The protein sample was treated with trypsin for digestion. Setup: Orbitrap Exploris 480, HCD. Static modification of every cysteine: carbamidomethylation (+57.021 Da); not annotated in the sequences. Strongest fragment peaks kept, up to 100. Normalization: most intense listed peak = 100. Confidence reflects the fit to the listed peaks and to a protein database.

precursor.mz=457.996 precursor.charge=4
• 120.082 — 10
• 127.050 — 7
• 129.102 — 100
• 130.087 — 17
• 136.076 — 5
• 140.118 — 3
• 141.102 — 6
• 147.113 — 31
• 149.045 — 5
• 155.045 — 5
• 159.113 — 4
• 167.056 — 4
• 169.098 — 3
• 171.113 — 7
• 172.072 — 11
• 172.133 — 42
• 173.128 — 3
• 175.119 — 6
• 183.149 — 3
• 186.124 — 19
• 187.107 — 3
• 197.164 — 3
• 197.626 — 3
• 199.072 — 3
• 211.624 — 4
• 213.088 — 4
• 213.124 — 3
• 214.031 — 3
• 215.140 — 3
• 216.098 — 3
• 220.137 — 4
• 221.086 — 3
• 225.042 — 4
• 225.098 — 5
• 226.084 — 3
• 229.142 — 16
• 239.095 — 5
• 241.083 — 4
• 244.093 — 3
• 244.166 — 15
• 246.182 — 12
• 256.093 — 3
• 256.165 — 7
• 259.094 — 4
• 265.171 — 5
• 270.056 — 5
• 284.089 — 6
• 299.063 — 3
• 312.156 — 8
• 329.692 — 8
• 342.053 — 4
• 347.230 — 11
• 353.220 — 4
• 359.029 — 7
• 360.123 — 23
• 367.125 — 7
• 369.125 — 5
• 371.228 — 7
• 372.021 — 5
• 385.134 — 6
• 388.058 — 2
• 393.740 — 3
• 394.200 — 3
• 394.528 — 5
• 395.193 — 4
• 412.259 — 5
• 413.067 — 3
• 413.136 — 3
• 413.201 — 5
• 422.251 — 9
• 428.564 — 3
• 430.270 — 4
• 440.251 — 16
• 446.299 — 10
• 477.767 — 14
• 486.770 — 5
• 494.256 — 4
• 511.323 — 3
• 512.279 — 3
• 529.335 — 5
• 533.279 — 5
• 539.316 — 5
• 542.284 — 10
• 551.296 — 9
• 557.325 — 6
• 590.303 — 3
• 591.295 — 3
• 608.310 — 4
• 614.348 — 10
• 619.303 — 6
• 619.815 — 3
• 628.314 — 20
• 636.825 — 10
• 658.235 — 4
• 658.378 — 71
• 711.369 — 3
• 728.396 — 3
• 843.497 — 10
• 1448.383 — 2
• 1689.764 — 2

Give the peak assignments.
147.113 (y1), 246.182 (y2), 347.230 (y3), 446.299 (y4), 658.378 (y6), 329.692 (y6++), 393.740 (y7++), 843.497 (y8), 422.251 (y8++), 486.770 (y9++), 551.296 (y10++), 608.310 (y11++), 636.825 (y12++), 371.228 (b3), 557.325 (b5), 614.348 (b6), 728.396 (b7), 129.102 (y1-H2O), 130.087 (y1-NH3), 215.140 (y4-NH3++), 477.767 (y9-H2O++), 542.284 (y10-H2O++), 628.314 (y12-NH3++), 353.220 (b3-H2O), 440.251 (b4-H2O), 539.316 (b5-H2O), 711.369 (b7-NH3), 529.335 (a5), 312.156 (int(PDV)), 413.201 (int(PDVT))

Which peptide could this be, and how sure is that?
- KIESVGNEEGKPDVTVK | 99%

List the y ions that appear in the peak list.
y1, y2, y3, y4, y6, y7, y8, y9, y10, y11 and y12.

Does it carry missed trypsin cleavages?
Yes, 1; the enzyme did not cut after K1.

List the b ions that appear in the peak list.
b3, b5, b6 and b7.

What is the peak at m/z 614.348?
That peak, m/z 614.348, is b6: the first 6 residues (KIESVG), charge 1+.